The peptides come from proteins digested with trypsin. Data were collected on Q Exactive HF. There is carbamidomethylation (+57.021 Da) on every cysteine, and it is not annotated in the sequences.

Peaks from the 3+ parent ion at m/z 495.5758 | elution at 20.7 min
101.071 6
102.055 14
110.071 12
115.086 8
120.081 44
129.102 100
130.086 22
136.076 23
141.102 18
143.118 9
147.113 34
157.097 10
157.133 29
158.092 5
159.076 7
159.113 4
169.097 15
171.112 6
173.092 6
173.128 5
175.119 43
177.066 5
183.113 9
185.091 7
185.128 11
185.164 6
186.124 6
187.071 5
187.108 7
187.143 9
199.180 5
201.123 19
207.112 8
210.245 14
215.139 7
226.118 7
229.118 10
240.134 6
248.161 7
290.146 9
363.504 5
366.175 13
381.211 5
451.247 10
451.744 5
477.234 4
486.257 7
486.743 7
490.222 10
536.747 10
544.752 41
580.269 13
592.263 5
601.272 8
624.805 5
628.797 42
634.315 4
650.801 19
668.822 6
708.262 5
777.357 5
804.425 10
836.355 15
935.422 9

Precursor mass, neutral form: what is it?
Using (m/z − 1.00728) × 3, the mass is 1483.706 Da.

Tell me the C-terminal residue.
R (arginine).

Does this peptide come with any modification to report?
No reportable modification.

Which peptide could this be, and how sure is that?
ALVEHVKEECDR (99%)

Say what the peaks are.
175.119: y1, 290.146: y2, 708.262: y5, 836.355: y6, 935.422: y7, 536.747: y8^2, 601.272: y9^2, 650.801: y10^2, 185.128: b2, 158.092: y1-NH3, 592.263: y9-H2O^2, 157.133: a2, 366.175: internal VEH, 486.257: internal VKEE, 102.055: imm. E, 110.071: imm. H